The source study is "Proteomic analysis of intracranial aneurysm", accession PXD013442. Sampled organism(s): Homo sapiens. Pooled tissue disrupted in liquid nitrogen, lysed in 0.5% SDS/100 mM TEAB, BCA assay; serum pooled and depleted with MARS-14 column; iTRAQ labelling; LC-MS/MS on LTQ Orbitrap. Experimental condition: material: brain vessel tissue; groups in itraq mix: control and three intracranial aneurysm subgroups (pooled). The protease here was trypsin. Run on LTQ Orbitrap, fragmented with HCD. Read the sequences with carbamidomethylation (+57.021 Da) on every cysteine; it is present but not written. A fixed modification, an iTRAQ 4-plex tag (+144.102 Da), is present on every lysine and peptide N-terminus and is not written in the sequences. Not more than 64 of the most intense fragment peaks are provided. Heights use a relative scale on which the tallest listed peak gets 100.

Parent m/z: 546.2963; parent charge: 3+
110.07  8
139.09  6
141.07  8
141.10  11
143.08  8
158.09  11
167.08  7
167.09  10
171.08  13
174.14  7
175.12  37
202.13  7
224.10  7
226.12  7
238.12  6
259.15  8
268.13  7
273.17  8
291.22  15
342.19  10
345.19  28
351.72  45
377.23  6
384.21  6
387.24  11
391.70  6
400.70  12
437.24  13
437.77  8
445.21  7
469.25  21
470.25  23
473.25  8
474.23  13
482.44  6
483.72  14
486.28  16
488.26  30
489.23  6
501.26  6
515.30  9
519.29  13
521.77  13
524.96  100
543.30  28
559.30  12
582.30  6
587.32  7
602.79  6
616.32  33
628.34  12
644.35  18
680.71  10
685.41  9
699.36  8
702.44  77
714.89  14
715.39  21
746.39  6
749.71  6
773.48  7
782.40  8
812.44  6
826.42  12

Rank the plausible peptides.
GASQAGM(ox)TAPGTKR
Assignment confidence: 99%

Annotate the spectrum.
158.09 = y1-NH3; 174.14 = a1; 175.12 = y1; 202.13 = b1; 226.12 = internal APG; 273.17 = b2; 342.19 = b3-H2O; 351.72 = y5++; 387.24 = y6++; 437.77 = y7++; 470.25 = b4-H2O; 488.26 = b4; 524.96 = precursor-CH4SO+++; 559.30 = b5; 616.32 = b6; 685.41 = y5-NH3; 699.36 = b7-CH4SO; 702.44 = y5; 773.48 = y6

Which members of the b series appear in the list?
b1, b2, b4, b5 and b6.

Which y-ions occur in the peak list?
y1, y5, y6 and y7.